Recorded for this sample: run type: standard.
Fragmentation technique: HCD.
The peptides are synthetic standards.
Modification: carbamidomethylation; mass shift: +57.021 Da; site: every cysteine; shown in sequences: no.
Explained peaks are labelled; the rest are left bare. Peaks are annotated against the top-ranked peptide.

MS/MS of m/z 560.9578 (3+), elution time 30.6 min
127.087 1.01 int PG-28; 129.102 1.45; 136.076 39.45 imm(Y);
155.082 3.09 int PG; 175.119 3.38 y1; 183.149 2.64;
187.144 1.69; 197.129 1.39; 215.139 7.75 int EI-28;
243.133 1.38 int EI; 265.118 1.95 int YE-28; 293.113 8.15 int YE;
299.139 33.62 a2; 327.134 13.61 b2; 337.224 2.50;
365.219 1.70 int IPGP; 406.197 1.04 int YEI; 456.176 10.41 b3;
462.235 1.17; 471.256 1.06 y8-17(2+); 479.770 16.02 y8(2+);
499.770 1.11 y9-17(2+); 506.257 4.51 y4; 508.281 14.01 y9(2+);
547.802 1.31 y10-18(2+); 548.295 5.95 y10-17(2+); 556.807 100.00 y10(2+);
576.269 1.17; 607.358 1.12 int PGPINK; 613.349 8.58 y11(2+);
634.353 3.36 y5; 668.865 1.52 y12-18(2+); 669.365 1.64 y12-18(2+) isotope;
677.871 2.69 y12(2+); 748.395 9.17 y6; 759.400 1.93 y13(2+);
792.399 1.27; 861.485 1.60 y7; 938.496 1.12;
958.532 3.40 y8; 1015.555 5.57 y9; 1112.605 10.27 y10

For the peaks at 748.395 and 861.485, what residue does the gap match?
They sit 113.090 apart, and that matches leucine or isoleucine (L/I) (residue mass 113.084).

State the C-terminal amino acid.
The residue is arginine (R).

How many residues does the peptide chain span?
The peptide is 14 residues long.

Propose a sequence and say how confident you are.
YYEIPGPINKTTER (0.99)

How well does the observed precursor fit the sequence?
With a calculated m/z of 560.9579, the error comes to -0.2 ppm.